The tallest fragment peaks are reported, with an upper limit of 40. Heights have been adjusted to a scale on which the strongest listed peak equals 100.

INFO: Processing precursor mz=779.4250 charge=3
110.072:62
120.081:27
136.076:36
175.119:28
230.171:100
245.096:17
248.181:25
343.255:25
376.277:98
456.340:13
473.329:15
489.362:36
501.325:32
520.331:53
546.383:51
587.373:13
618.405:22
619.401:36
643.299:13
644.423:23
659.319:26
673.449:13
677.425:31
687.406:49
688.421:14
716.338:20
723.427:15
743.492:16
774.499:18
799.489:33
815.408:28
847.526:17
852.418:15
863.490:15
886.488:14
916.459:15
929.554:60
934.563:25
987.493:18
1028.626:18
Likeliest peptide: [TMT6plex]-EGGAN[Deamidated]GVTATNTVSGLMGLK[TMT6plex] - high, 95%
PTMs: a TMT 6/10/11-plex tag on the N-terminus, deamidation on N5 and a TMT 6/10/11-plex tag on K20
Molecular formula: C93[13C]8H172N24[15N]2O34S
Error: +3.1 ppm
Observed mass: 2335.253 Da
Order taken from the database: E1-N5, T10-V13, G15-L16
Peak labels: 376.277 is y1 | 489.362 is y2 | 546.383 is y3 | 677.425 is y4 | 847.526 is y6 | 934.563 is y7 | 659.319 is b5 | 716.338 is b6 | 815.408 is b7 | 916.459 is b8 | 987.493 is b9 | 230.171 is intact tag

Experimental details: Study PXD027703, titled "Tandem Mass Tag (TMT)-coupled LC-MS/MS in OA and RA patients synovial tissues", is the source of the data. In terms of species, the sample is from Homo sapiens. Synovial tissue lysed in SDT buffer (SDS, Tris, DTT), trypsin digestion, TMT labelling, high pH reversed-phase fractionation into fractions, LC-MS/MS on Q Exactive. The sample: run type: fraction series; material: synovial tissue; mixed groups: rheumatoid arthritis pools and osteoarthritis pools; extract: high pH reversed-phase peptide fraction. Peptides were produced with trypsin as the protease. For these measurements the instrument was Q Exactive and fragmentation was done by HCD.